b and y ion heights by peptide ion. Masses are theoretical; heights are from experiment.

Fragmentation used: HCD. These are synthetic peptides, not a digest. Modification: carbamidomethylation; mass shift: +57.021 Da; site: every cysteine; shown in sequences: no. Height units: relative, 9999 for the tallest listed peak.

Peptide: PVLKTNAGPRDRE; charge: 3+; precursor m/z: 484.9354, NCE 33
148.060|300 "y1",197.128|1999 "b2",
304.162|600 "y2",310.213|200 "b3",
457.726|200 "y8 2+",508.249|1899 "y9 2+",
572.297|3501 "y10 2+",628.839|9999 "y11 2+",
678.373|3100 "y12 2+"

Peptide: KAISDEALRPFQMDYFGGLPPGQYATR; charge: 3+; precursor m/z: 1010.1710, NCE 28
175.119|877 "y1",200.139|526 "b2",
313.223|702 "b3",347.204|351 "y3",
396.704|526 "y7 2+",445.230|5615 "y8 2+",
501.772|175 "y9 2+",510.267|351 "y4",
515.282|175 "b5",695.347|351 "y6",
715.362|351 "b7",792.400|1930 "y7",
801.901|1578 "b14 2+",828.446|351 "b8",
883.433|877 "b15 2+",889.453|9999 "y8",
956.967|702 "b16 2+",984.547|702 "b9",
1002.537|526 "y9",1013.988|877 "b18 2+",
1059.558|702 "y10",1070.530|2983 "b19 2+",
1101.033|526 "y19 2+",1116.580|2280 "y11",
1157.576|526 "y20 2+",1193.094|526 "y21 2+",
1228.668|351 "b11",1257.615|1053 "y22 2+",
1263.648|1228 "y12",1315.129|702 "y23 2+",
1358.645|2280 "y24 2+",1415.187|1053 "y25 2+",
1426.711|1053 "y13",1427.697|351 "b26 2+",
1450.705|1228 "y26 2+"

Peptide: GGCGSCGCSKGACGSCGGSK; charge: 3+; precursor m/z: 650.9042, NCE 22
275.081|3332 "b3",419.134|833 "b5",
570.205|1666 "b12 2+",652.272|833 "y7",
686.774|3332 "y14 2+",766.789|3332 "y15 2+",
810.305|3332 "y16 2+",812.303|1666 "y8",
838.816|9999 "y17 2+"

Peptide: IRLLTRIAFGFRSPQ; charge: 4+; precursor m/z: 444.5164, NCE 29
147.076|1800 "y1",244.129|1200 "y2",
270.192|300 "b2",331.161|400 "y3",
377.258|1000 "b6 2+",383.277|500 "b3",
433.800|1400 "b7 2+",469.319|9701 "b8 2+",
482.302|8100 "b12 3+",487.262|1100 "y4",
511.312|9999 "b13 3+",542.853|2600 "b9 2+",
543.663|700 "b14 3+",571.364|5898 "b10 2+",
634.331|500 "y5",640.349|500 "y11 2+",
644.898|600 "b11 2+",691.352|600 "y6"

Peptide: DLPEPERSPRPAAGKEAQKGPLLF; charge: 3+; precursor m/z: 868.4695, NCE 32
166.086|526 "y1",229.118|1052 "b2",
279.170|2104 "y2",489.307|1842 "y4",
546.329|1316 "y5",589.302|3683 "b10 2+",
674.424|1316 "y6",801.423|1316 "b15 2+",
865.945|2368 "b16 2+",901.463|2368 "b17 2+",
965.492|4737 "b18 2+",1029.540|9999 "b19 2+",
1058.051|5000 "b20 2+"

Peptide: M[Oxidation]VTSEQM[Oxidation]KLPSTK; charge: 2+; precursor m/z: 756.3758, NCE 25
147.113|200 "y1",247.111|1800 "b2",
248.160|500 "y2",348.159|1100 "b3",
432.245|9999 "y4",540.757|300 "b9 2+",
545.329|1200 "y5",582.800|300 "y10 2+",
633.324|4399 "y11 2+",673.424|500 "y6",
682.858|300 "y12 2+",820.460|400 "y7",
948.518|900 "y8",967.422|1000 "b8",
1077.561|500 "y9",1080.506|5600 "b9",
1164.593|1600 "y10",1265.641|2900 "y11"